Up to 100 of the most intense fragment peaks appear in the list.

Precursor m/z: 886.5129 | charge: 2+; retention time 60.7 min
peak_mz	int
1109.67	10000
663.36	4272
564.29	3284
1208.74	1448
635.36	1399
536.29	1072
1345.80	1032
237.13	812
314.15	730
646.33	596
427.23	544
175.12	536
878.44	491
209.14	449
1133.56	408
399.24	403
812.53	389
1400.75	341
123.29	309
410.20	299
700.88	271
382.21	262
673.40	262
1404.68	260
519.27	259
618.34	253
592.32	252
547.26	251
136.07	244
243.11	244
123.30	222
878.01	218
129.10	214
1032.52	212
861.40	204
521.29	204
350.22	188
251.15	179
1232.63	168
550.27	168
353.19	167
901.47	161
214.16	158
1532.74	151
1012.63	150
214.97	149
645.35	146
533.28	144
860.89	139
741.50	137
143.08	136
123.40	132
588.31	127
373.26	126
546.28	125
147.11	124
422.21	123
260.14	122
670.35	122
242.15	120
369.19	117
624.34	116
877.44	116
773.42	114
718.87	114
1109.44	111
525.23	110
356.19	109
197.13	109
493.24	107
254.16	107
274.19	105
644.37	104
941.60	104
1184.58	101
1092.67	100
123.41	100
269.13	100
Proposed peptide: AAGNIHVPAEAGVVIVVR
Probability: 0.99
PTMs: none; Chemical formula: C79H134N24O22; Precursor error: +0.4 ppm; Explained intensity: 78%; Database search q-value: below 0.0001; Protein match: 60S ribosomal protein L7 (Esi_0103_0025, D8LCF0); Location: 76-93; Order not fixed by the main ion series: G3-N4, P8-E10, G12-I15
Annotated peaks:
| m/z | ion |
|---|---|
| 1109.67 | y11+ |
| 663.36 | b7+ |
| 564.29 | b6+ |
| 1208.74 | y12+ |
| 635.36 | a7+ |
| 536.29 | a6+ |
| 1345.80 | y13+ |
| 237.13 | HV internal |
| 314.15 | b4+ |
| 646.33 | b7-NH3+ |
| 427.23 | b5+ |
| 175.12 | y1+ |
| 209.14 | HV-CO internal |
| 399.24 | a5+ |
| 812.53 | y8+ |
| 410.20 | b5-NH3+ |
| 673.40 | y13++ |
| 547.26 | b6-NH3+ |
| 243.11 | AGN internal |
| 878.01 | parent-NH3++ |
| 350.22 | IHV internal |
| 251.15 | IH internal |
| 645.35 | b7-H2O+ |
| 741.50 | y7+ |
| 143.08 | b2+ |
| 373.26 | y3+ |
| 546.28 | b6-H2O+ |
| 422.21 | GNIH internal |
| 356.19 | AGNI internal |
| 197.13 | VP internal |
| 274.19 | y2+ |

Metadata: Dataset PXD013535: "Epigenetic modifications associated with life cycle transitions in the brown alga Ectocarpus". Organism of origin: Ectocarpus siliculosus. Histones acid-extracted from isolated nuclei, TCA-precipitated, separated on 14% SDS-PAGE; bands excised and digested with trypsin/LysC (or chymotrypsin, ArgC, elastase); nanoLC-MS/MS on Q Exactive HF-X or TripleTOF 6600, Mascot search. The sample: strain: Ec32; material: histones from isolated nuclei; extract: acid-extracted histones, SDS-PAGE gel band, protease digest. Digestion was done with trypsin. The spectra come from Q Exactive HF-X, and fragmentation was by HCD.